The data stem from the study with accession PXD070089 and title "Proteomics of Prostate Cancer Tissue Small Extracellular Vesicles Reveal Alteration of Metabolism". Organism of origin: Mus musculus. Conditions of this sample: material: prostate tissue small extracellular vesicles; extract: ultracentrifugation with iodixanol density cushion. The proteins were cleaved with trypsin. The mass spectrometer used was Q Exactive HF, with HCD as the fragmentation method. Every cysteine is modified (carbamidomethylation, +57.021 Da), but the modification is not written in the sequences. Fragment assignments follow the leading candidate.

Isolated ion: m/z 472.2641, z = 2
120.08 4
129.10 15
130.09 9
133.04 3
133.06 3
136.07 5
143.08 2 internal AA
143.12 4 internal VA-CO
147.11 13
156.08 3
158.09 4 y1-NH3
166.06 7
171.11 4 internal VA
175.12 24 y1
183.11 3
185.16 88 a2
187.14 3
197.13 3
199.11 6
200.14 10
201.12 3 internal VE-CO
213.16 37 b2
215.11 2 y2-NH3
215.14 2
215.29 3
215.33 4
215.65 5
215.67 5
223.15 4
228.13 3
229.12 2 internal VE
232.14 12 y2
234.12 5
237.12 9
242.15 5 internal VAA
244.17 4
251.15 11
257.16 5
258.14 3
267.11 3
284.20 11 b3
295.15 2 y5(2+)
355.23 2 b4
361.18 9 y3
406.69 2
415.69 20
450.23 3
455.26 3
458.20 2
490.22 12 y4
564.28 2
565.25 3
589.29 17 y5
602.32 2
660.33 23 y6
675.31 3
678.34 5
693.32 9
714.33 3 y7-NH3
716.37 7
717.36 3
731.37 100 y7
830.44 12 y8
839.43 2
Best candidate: IVAAVEEGR (confidence 0.99)
PTMs: none | Calculated monoisotopic mass: 942.5134 Da | Precursor error: +0.2 ppm | Backbone bonds with an ion: 8 of 8 | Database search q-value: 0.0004 | Precursor neutral mass: 942.514 Da | Cleavage: one end was not made by the enzyme